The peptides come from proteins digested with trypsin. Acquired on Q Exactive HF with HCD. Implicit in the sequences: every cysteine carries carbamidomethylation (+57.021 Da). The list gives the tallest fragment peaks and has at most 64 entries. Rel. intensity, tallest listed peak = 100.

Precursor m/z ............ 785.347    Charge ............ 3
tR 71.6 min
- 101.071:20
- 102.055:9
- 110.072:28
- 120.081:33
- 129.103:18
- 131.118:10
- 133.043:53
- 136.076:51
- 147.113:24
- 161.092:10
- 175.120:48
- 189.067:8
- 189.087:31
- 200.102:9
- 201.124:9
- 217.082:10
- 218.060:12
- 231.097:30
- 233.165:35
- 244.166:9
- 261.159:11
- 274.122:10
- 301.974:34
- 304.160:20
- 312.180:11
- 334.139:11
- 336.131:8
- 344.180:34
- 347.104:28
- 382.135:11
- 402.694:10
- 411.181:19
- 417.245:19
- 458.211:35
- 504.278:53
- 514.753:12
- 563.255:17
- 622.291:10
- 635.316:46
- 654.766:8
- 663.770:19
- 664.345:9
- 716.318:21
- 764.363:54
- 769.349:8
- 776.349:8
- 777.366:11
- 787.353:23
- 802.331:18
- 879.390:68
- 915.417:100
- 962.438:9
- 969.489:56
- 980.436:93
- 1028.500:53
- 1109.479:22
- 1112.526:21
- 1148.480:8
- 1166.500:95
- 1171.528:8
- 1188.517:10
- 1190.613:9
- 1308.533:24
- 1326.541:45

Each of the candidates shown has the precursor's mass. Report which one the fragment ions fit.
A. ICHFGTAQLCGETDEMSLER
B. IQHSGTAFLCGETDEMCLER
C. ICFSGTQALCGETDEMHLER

The answer is A.

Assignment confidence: firm
Marked peaks: 175.120: y1; 304.160: y2; 417.245: y3; 504.278: y4; 635.316: y5; 764.363: y6; 879.390: y7; 980.436: y8; 1109.479: y9; 1166.500: y10; 1326.541: y11; 663.770: y11²⁺; 274.122: b2; 411.181: b3; 716.318: b6; 787.353: b7; 915.417: b8; 458.211: b8²⁺; 1028.500: b9; 514.753: b9²⁺; 1188.517: b10; 1148.480: y10-H2O; 1308.533: y11-H2O; 654.766: y11-H2O²⁺; 769.349: b7-H2O; 189.087: int(TD-CO); 200.102: int(AQ); 201.124: int(SL); 217.082: int(TD); 218.060: int(CG); 231.097: int(ET); 347.104: int(CGE); 101.071: imm(Q); 102.055: imm(E); 110.072: imm(H); 120.081: imm(F); 133.043: imm(C(cam))